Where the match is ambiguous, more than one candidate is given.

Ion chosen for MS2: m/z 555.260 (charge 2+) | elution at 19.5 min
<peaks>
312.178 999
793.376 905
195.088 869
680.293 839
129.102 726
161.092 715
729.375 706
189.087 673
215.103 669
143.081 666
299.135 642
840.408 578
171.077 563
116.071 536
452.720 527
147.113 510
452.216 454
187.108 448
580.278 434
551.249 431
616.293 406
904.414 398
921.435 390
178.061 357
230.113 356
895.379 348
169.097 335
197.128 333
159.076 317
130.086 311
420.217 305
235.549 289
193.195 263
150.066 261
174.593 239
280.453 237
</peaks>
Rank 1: STQIEM[Oxidation]QEK (0.99)
PTMs: oxidation on M6
Molecular formula: C44H76N12O19S
Backbone bonds with an ion: 5 of 8
Species: Entamoeba histolytica
Assignments:
<peaks>
312.178 999 = none
793.376 905 = y(6)+
195.088 869 = none
680.293 839 = y(5)+
129.102 726 = y(1)-H2O+
161.092 715 = a(2)+
729.375 706 = y(6)-CH4SO+
189.087 673 = b(2)+
215.103 669 = none
143.081 666 = none
299.135 642 = b(3)-H2O+
840.408 578 = none
171.077 563 = b(2)-H2O+
116.071 536 = none
452.720 527 = none
147.113 510 = y(1)+
452.216 454 = y(7)-H2O++
187.108 448 = none
580.278 434 = none
551.249 431 = y(4)+
616.293 406 = y(5)-CH4SO+
904.414 398 = y(7)-NH3+
921.435 390 = y(7)+
178.061 357 = none
230.113 356 = none
895.379 348 = none
169.097 335 = none
197.128 333 = none
159.076 317 = none
130.086 311 = y(1)-NH3+
420.217 305 = none
235.549 289 = none
193.195 263 = none
150.066 261 = none
174.593 239 = none
280.453 237 = none
</peaks>

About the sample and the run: The specimen is from Entamoeba histolytica HM-1:IMSS. Sample conditions: strain: HM-1:IMSS; material: trophozoites; genotype: HA-EhRacM overexpression; treatment: DSP crosslinking; medium: BIS medium; extract: anti-HA co-immunoprecipitation eluate. The protease here was trypsin. Instrument for these spectra: Orbitrap Fusion Lumos.